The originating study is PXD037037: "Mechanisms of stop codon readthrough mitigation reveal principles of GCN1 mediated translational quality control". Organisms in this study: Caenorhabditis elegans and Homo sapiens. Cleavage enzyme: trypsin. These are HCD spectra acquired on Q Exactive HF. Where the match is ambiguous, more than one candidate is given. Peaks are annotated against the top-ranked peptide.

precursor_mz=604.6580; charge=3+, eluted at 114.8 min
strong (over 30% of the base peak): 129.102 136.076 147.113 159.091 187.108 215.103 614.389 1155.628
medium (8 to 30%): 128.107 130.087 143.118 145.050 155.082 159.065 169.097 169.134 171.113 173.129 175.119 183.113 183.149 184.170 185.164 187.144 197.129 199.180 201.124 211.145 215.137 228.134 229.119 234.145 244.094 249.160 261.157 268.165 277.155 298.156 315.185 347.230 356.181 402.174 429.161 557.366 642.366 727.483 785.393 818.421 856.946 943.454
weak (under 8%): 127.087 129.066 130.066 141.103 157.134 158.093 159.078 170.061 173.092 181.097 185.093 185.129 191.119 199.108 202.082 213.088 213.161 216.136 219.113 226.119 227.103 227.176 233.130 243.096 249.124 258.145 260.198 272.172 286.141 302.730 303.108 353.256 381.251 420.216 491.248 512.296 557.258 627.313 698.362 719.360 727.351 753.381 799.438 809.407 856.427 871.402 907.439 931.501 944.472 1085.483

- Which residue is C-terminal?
  K (lysine).

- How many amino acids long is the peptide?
  Length: 17 residues.

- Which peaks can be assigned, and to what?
  147.113 y(1)+ +K, 234.145 y(2)+ +S, 347.230 y(3)+ +I, 557.366 y(5)+ +PL, 614.389 y(6)+ +G, 1155.628 y(11)+, 642.366 y(12)++ +K, 799.438 y(15)++ +AGW, 856.946 y(16)++ +N(deam), 215.103 b(2)+ +VN(deam), 286.141 b(3)+ +A, 1085.483 b(10)+, 129.102 y(1)-H2O+, 130.087 y(1)-NH3+, 216.136 y(2)-H2O+, 187.108 a(2)+, 258.145 a(3)+, 244.094 int N(deam)AG, 268.165 int IGP, 381.251 int IGPL, 429.161 int PDTD, 159.091 immonium W

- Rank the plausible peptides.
  VN(deam)AGWKPDTDIGPLISK, near certain, 99%

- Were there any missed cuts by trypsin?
  Missed sites: 0.

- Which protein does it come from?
  Probable methylmalonate-semialdehyde/malonate-semialdehyde dehydrogenase [acylating], mitochondrial (alh-8, P52713, Caenorhabditis elegans), residues 335 to 351.

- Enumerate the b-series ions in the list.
  b2, b3 and b10.